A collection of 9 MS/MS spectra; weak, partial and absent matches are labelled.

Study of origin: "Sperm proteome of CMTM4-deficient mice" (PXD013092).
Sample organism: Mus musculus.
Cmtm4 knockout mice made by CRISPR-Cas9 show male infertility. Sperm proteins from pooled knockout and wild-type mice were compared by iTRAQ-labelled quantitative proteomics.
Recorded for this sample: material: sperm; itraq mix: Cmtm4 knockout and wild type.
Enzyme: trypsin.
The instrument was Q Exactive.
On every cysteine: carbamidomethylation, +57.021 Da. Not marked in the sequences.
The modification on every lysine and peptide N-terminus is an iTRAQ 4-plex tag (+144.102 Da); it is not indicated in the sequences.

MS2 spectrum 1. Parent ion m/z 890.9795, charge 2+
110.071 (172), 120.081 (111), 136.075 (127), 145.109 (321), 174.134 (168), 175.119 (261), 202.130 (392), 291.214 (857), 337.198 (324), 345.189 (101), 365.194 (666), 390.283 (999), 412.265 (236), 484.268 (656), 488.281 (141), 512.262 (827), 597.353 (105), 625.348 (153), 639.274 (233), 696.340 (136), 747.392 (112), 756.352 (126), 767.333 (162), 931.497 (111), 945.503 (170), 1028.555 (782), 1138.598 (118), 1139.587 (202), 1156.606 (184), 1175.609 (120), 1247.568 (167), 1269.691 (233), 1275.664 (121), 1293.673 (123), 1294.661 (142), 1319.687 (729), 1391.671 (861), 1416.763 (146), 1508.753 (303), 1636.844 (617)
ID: GYFIQPTVFGDVK + a sodium ion in place of a proton (+21.982 Da) (site open)
Estimated confidence: strong
Marked peaks: [(291.214, "y1+"), (390.283, "y2+"), (931.497, "y7+"), (1028.555, "y8+"), (1156.606, "y9+"), (1269.691, "y10+"), (1416.763, "y11+"), (202.130, "b1+"), (365.194, "b2+"), (512.262, "b3+"), (625.348, "b4+"), (1391.671, "b11+"), (1138.598, "y9-H2O+"), (1139.587, "y9-NH3+"), (174.134, "a1+"), (337.198, "a2+"), (484.268, "a3+"), (597.353, "a4+"), (639.274, "PTVFGD[Cation:Na] internal"), (120.081, "imm(F)"), (136.075, "imm(Y)"), (145.109, "intact tag")]

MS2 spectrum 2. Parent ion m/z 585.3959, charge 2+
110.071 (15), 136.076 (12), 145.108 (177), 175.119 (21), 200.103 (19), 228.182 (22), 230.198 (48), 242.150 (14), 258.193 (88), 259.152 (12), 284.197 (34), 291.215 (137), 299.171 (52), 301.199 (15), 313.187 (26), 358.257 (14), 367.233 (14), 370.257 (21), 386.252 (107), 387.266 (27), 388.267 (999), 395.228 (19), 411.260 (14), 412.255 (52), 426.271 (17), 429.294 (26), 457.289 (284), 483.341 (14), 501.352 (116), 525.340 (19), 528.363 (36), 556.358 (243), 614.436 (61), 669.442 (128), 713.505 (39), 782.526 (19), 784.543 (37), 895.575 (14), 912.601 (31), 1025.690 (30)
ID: IQAVLLPK
Estimated confidence: very strong
Bonds covered: 7 of 7
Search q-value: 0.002
Marked peaks: [(291.215, "y1+"), (388.267, "y2+"), (501.352, "y3+"), (614.436, "y4+"), (713.505, "y5+"), (784.543, "y6+"), (912.601, "y7+"), (258.193, "b1+"), (386.252, "b2+"), (457.289, "b3+"), (556.358, "b4+"), (669.442, "b5+"), (782.526, "b6+"), (370.257, "y2-H2O+"), (483.341, "y3-H2O+"), (895.575, "y7-NH3+"), (230.198, "a1+"), (358.257, "a2+"), (429.294, "a3+"), (528.363, "a4+"), (200.103, "QA internal"), (284.197, "AVL internal"), (299.171, "QAV internal"), (412.255, "QAVL internal"), (145.108, "intact tag")]

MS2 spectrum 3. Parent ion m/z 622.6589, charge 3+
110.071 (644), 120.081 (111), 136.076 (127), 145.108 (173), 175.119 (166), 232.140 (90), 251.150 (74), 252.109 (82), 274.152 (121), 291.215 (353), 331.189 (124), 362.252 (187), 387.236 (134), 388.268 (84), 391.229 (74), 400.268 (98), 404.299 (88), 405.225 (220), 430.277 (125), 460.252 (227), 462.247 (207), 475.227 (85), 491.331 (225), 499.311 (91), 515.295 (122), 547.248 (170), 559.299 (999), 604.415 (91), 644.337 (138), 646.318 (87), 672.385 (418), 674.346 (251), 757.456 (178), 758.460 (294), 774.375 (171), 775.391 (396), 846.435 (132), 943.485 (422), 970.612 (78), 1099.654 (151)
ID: WIDIHNPATN[Deamidated]EVVGR
Estimated confidence: strong
Bonds covered: 11 of 14
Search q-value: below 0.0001
Marked peaks: [(175.119, "y1+"), (232.140, "y2+"), (430.277, "y4+"), (674.346, "y6+"), (775.391, "y7+"), (846.435, "y8+"), (943.485, "y9+"), (331.189, "b1+"), (559.299, "b3+"), (672.385, "b4+"), (405.225, "b5++"), (462.247, "b6++"), (251.150, "IH internal"), (252.109, "HN internal"), (110.071, "imm(H)"), (145.108, "intact tag")]

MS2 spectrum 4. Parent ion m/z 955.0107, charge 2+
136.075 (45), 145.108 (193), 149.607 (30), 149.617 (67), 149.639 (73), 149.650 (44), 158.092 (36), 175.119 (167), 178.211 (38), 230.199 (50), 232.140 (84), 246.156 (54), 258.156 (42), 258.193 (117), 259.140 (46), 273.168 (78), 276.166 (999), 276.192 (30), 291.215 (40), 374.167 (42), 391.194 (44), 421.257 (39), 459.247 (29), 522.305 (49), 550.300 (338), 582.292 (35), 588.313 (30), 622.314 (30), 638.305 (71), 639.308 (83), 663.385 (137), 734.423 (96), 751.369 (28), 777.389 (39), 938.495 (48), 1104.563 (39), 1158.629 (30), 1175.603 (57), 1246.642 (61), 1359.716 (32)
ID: IYELAAGGTAVGTGLN[Deamidated]TR
Estimated confidence: very strong
Bonds covered: 9 of 17
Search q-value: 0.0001
Marked peaks: [(175.119, "y1+"), (276.166, "y2+"), (391.194, "y3+"), (1104.563, "y12+"), (1175.603, "y13+"), (1246.642, "y14+"), (1359.716, "y15+"), (258.193, "b1+"), (421.257, "b2+"), (550.300, "b3+"), (663.385, "b4+"), (734.423, "b5+"), (158.092, "y1-NH3+"), (258.156, "y2-H2O+"), (259.140, "y2-NH3+"), (374.167, "y3-NH3+"), (230.199, "a1+"), (522.305, "a3+"), (136.075, "imm(Y)"), (145.108, "intact tag")]

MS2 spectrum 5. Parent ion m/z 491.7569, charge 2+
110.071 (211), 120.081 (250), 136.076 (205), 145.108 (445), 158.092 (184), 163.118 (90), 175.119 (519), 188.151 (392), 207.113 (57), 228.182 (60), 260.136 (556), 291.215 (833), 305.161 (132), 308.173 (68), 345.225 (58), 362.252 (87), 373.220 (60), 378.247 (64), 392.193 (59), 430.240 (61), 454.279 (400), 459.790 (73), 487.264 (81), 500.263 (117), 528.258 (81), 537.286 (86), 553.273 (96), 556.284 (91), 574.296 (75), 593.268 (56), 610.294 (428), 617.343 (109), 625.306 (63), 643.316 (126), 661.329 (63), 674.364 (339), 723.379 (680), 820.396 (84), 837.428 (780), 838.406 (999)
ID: DLGGSSFR
Estimated confidence: very strong
Bonds covered: 7 of 7
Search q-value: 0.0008
Marked peaks: [(175.119, "y1+"), (553.273, "y5+"), (610.294, "y6+"), (723.379, "y7+"), (260.136, "b1+"), (373.220, "b2+"), (430.240, "b3+"), (487.264, "b4+"), (574.296, "b5+"), (661.329, "b6+"), (158.092, "y1-NH3+"), (305.161, "y2-NH3+"), (392.193, "y3-NH3+"), (593.268, "y6-NH3+"), (556.284, "b5-H2O+"), (643.316, "b6-H2O+"), (345.225, "a2+"), (120.081, "imm(F)"), (145.108, "intact tag")]

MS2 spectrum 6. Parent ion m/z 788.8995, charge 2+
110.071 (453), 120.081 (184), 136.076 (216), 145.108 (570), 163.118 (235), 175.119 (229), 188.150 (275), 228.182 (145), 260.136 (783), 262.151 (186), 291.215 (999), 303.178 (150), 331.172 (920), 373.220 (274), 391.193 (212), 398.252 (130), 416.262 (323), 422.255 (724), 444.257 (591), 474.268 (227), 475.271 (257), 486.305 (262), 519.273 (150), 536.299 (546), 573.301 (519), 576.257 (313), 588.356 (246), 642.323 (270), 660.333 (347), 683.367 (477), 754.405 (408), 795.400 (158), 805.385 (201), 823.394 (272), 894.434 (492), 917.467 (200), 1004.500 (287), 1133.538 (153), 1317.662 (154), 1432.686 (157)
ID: N[Deamidated]ALESYAFNMK
Estimated confidence: very strong
Bonds covered: 10 of 10
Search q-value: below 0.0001
Marked peaks: [(291.215, "y1+"), (422.255, "y2+"), (536.299, "y3+"), (683.367, "y4+"), (754.405, "y5+"), (917.467, "y6+"), (1004.500, "y7+"), (1133.538, "y8+"), (1317.662, "y10+"), (260.136, "b1+"), (331.172, "b2+"), (444.257, "b3+"), (573.301, "b4+"), (660.333, "b5+"), (823.394, "b6+"), (894.434, "b7+"), (519.273, "y3-NH3+"), (642.323, "b5-H2O+"), (805.385, "b6-H2O+"), (303.178, "a2+"), (416.262, "a3+"), (795.400, "a6+"), (120.081, "imm(F)"), (136.076, "imm(Y)"), (145.108, "intact tag")]

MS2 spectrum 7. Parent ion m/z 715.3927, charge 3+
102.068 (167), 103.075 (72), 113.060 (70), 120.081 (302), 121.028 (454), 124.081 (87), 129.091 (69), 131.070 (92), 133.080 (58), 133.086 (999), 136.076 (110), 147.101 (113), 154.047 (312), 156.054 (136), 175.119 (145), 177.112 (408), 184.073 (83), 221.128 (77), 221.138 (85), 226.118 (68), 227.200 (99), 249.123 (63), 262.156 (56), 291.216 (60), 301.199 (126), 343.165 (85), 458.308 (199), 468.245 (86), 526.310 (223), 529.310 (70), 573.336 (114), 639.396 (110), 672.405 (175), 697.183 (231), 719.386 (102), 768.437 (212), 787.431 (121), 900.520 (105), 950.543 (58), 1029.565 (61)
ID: GVPQIEVTFEIDVN[Deamidated]GILR
Estimated confidence: weak
Runners-up: GVPQIEVTFEIDVN[Deamidated]GIIR - weak
Marked peaks (best match): [(175.119, "y1+"), (458.308, "y4+"), (573.336, "y5+"), (672.405, "y6+"), (787.431, "y7+"), (900.520, "y8+"), (1029.565, "y9+"), (301.199, "b2+"), (526.310, "b4+"), (639.396, "b5+"), (768.437, "b6+"), (950.543, "b8-H2O+"), (468.245, "PQIE internal"), (120.081, "imm(F)")]

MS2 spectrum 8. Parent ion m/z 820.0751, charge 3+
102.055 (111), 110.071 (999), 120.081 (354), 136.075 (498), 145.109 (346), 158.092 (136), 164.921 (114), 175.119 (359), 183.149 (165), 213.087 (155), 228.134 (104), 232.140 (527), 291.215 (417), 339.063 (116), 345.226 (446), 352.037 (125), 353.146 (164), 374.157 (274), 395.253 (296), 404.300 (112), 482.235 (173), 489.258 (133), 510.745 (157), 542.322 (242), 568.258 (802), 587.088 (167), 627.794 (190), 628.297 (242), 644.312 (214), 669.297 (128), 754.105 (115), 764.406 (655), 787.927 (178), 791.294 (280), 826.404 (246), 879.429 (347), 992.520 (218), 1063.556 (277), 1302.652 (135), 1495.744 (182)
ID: SIPDGT[Dehydrated]EHGDFLALDLGGTNFR
Estimated confidence: weak
Runners-up: SIPD[Dehydrated]GTEHGDFLALDLGGTNFR - very weak; SIPDGTE[Dehydrated]HGDFLALDLGGTNFR - very weak
Marked peaks (best match): [(175.119, "y1+"), (764.406, "y7+"), (879.429, "y8+"), (992.520, "y9+"), (1063.556, "y10+"), (1495.744, "y14+"), (232.140, "b1+"), (345.226, "b2+"), (826.404, "b7+"), (482.235, "b8++"), (510.745, "b9++"), (568.258, "b10++"), (158.092, "y1-NH3+"), (213.087, "PD internal"), (228.134, "LGG internal"), (353.146, "PDGT[Dehydrated] internal"), (102.055, "imm(E)"), (110.071, "imm(H)"), (120.081, "imm(F)"), (145.109, "intact tag")]

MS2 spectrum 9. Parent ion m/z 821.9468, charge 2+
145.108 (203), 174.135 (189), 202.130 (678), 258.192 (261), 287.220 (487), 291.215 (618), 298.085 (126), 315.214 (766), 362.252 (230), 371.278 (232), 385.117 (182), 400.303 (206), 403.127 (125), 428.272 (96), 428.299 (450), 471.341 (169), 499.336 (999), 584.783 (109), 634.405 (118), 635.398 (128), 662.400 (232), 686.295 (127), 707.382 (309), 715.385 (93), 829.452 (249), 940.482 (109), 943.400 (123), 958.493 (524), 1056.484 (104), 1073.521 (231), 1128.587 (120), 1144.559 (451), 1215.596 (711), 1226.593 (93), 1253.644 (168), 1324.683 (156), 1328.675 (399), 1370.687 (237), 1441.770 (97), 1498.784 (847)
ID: GILAADESTGSIAK with a sodium ion in place of a proton (+21.982 Da) (unlocalised)
Estimated confidence: strong
Marked peaks: [(291.215, "y1+"), (362.252, "y2+"), (958.493, "y8+"), (1073.521, "y9+"), (1144.559, "y10+"), (1215.596, "y11+"), (1328.675, "y12+"), (1441.770, "y13+"), (202.130, "b1+"), (315.214, "b2+"), (428.299, "b3+"), (499.336, "b4+"), (940.482, "y8-H2O+"), (174.135, "a1+"), (287.220, "a2+"), (400.303, "a3+"), (471.341, "a4+"), (145.108, "intact tag")]